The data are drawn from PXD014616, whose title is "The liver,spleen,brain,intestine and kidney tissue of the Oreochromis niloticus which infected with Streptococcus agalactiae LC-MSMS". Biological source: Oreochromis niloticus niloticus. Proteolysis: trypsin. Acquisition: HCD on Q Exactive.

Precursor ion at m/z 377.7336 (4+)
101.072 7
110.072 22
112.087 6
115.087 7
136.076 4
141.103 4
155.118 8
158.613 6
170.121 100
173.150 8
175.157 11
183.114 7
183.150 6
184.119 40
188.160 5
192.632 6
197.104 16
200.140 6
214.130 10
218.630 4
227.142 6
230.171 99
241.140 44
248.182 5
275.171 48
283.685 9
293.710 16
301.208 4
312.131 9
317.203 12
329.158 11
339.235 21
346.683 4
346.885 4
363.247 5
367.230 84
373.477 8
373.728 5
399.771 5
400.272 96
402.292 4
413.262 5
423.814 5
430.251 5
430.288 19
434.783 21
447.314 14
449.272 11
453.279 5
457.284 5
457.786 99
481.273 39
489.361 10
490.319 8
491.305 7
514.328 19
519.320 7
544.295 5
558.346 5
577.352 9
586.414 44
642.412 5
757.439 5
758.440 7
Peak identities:
| m/z | ion |
|---|---|
| 489.361 | y2 |
| 586.414 | y3 |
| 293.710 | y3^2 |
| 400.272 | y5^2 |
| 457.786 | y6^2 |
| 514.328 | y7^2 |
| 367.230 | b1 |
| 184.119 | b1^2 |
| 481.273 | b2 |
| 241.140 | b2^2 |
| 363.247 | y4-NH3^2 |
| 449.272 | y6-NH3^2 |
| 346.683 | b4-NH3^2 |
| 339.235 | a1 |
| 453.279 | a2 |
| 373.477 | p-NH3^4 |
| 214.130 | internal-GR |
| 329.158 | internal-N(+0.98)GR |
| 110.072 | immonium H |
| 112.087 | immonium R-NH3 |
| 230.171 | whole tag |
| 373.728 | p-NH3^4 13C |
Proposed peptide: (+229.16)-HNLN(+0.98)GRPLK(+229.16) - firm
Modified residues: a TMT 6/10/11-plex tag on the N-terminus, deamidation on N4 and a TMT 6/10/11-plex tag on K9
Formula: C61[13C]8H116N18[15N]2O17
Theoretical neutral mass: 1506.9036 Da
Explained intensity: 61%
Bond coverage: 6 of 8
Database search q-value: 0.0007
Organism: Oreochromis niloticus